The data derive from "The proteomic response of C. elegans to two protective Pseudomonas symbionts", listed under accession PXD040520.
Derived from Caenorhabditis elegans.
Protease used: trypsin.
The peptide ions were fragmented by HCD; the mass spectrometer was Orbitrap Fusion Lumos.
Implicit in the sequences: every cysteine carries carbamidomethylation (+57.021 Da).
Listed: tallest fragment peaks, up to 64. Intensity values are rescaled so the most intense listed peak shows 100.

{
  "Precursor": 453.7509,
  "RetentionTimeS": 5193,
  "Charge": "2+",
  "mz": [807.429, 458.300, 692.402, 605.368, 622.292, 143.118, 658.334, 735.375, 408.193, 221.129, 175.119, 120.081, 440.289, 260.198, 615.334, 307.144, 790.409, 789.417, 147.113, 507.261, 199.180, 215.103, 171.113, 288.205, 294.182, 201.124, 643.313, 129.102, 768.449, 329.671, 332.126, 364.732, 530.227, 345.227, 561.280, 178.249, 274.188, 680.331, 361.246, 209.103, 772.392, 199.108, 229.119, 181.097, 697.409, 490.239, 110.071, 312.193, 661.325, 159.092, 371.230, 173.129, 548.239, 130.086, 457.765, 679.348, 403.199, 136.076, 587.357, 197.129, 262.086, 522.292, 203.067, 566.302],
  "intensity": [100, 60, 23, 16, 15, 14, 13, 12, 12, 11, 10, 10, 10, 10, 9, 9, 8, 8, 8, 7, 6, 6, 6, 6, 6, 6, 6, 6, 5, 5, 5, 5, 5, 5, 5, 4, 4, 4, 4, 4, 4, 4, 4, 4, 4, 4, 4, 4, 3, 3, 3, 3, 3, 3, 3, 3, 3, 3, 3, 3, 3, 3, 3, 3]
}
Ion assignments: {"y1 +K": 147.11, "y2 +L": 260.20, "y3 +T": 361.25, "y4 +P": 458.30, "y5 +F": 605.37, "y6 +S": 692.40, "y7 +N[Deamidated]": 807.43, "b2 +VN[Deamidated]": 215.10, "y1-H2O": 129.10, "y1-NH3": 130.09, "y4-H2O": 440.29, "y5-H2O": 587.36, "y5-H2O++": 294.18, "y7-H2O": 789.42, "y7-NH3": 790.41, "internal-PT-CO": 171.11, "internal-PT-H2O": 181.10, "internal-PT": 199.11, "internal-N[Deamidated]S": 203.07, "internal-PTL": 312.19, "F immonium": 120.08}
Top candidate: VN[Deamidated]SFPTLK 99%
Molecular formula: C42H67N9O13; Calculated monoisotopic mass: 905.4858 Da; Cleavages seen: 7 of 7; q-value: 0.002; Measured neutral mass: 905.487 Da; Order not shown by the fragments: none